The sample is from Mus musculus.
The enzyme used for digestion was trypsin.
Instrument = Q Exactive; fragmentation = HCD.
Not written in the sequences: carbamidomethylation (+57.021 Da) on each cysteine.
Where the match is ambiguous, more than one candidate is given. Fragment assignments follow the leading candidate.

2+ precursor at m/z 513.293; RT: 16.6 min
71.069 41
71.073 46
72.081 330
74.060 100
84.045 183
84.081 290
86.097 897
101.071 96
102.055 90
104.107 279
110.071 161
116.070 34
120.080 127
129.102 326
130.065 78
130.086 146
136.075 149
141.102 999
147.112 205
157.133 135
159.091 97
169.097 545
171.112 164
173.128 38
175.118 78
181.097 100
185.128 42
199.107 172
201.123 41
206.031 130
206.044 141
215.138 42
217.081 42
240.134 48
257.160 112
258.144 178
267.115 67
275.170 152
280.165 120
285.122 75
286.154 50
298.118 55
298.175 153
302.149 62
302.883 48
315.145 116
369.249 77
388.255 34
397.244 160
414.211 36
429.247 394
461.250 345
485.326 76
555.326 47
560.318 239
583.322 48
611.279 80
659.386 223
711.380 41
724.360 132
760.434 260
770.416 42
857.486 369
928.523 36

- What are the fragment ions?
  y(1) +K at 147.112, y(2) +Q at 275.170, y(3) +W at 461.250, y(4) +V at 560.318, y(5) +V at 659.386, y(6) +T at 760.434, y(7) +P at 857.486, y(7)(2+) at 429.247, y(8) +A at 928.523, b(2) +PA at 169.097, y(1)-H2O at 129.102, y(1)-NH3 at 130.086, y(2)-H2O at 257.160, y(2)-NH3 at 258.144, a(2) at 141.102, internal-PT-CO at 171.112, internal-TV-CO at 173.128, internal-PT-H2O at 181.097, internal-PT at 199.107, internal-TV at 201.123, internal-PTV-H2O at 280.165, internal-VW at 286.154, internal-PTV at 298.175, internal-WQ at 315.145, internal-PTVV at 397.244, internal-VWQ at 414.211, internal-PTVVW at 583.322, internal-PTVVWQ at 711.380, immonium V at 72.081, immonium T at 74.060, immonium Q-NH3 at 84.045, immonium K-NH3 at 84.081, immonium Q at 101.071, immonium W at 159.091

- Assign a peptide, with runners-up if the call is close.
  PAPTVVWQK [almost certain]

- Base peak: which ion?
  At m/z 141.102 the ion is a(2), which denotes the first 2 residues (PA), charge 1+, minus CO.

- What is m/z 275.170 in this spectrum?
  mz=275.170; ion=y(2); description=the last 2 residues (QK), charge 1+